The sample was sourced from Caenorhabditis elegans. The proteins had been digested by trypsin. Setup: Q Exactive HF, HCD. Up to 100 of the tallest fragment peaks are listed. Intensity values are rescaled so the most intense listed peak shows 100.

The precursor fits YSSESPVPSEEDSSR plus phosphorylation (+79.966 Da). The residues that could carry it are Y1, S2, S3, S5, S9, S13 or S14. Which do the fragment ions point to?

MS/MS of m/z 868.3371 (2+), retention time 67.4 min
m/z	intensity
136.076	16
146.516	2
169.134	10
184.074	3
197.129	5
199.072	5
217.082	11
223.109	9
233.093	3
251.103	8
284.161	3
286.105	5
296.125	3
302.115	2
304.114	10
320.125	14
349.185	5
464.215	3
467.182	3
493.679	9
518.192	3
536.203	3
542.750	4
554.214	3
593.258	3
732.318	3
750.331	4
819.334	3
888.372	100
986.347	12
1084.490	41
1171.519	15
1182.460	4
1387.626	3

The modification resides on S9; written in full, YSSESPVPS(+79.97)EEDSSR. Placement on S9 fits y8++ at 493.679, b7 at 750.331 and y8 at 986.347; placement on S5 does not. The assignment to S9 agrees with y3 at 349.185, y4 at 464.215 and y5 at 593.258, while the assignment to S13 does not. Judged by y3 at 349.185, y4 at 464.215 and y5 at 593.258, the fit is to S9 and not to S14.

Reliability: 99%
Interpreted peaks: [(888.37, "y8-H3PO4"), (1084.49, "y10-H3PO4"), (136.08, "immonium Y"), (1171.52, "y11-H3PO4"), (320.13, "b3-H2O"), (986.35, "y8"), (217.08, "internal SE"), (169.13, "internal PV-CO"), (304.11, "internal SSE"), (223.11, "a2"), (493.68, "y8++"), (251.10, "b2"), (199.07, "internal SE-H2O"), (349.19, "y3"), (197.13, "internal PV"), (286.11, "internal SSE-H2O"), (750.33, "b7"), (1182.46, "y10"), (542.75, "y10-H3PO4++"), (593.26, "y5"), (284.16, "internal SPV"), (1387.63, "y13-H3PO4"), (464.22, "y4"), (536.20, "b5-H2O"), (732.32, "b7-H2O"), (233.09, "b2-H2O"), (554.21, "b5"), (467.18, "b4")]